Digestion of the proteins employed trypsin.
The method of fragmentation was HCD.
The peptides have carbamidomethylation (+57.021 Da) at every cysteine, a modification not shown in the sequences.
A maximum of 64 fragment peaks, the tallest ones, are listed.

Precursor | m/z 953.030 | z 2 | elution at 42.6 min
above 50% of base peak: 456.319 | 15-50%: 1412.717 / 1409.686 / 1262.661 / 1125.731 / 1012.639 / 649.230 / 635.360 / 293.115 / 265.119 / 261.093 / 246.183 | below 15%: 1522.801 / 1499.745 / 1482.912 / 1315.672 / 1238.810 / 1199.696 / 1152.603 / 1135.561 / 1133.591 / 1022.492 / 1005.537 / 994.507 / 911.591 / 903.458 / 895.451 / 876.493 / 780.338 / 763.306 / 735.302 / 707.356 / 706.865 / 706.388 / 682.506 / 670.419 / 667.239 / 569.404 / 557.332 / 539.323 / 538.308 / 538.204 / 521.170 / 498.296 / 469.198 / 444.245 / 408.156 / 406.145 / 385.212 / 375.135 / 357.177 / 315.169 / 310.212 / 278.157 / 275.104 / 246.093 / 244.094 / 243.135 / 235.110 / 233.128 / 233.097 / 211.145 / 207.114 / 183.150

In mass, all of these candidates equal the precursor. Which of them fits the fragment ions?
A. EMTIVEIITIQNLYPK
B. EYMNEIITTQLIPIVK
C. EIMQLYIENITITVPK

Option B. Matched ions (b and y): 1 for A, 11 for B and 1 for C.

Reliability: 99%
Identified fragments: 183.150 (internal IP-CO) | 211.145 (internal IP) | 243.135 (internal EI) | 244.094 (internal NE) | 246.093 (internal MN) | 246.183 (y2) | 265.119 (a2) | 275.104 (b2-H2O) | 293.115 (b2) | 310.212 (internal PIV) | 357.177 (internal NEI) | 375.135 (internal MNE) | 406.145 (b3-H2O) | 444.245 (internal ITTQ) | 456.319 (y4) | 521.170 (b4-NH3) | 538.204 (b4) | 569.404 (y5) | 649.230 (b5-H2O) | 667.239 (b5) | 763.306 (b6-NH3) | 780.338 (b6) | 911.591 (y8) | 1012.639 (y9) | 1125.731 (y10) | 1238.810 (y11)
Looks chimeric with: EMFSPYGTVEEVFIMK (2+), giving 261.093 (b2) | 278.157 (y2) | 538.308 (y4) | 1152.603 (y10) | 1315.672 (y11) | 1412.717 (y12) | 1499.745 (y13)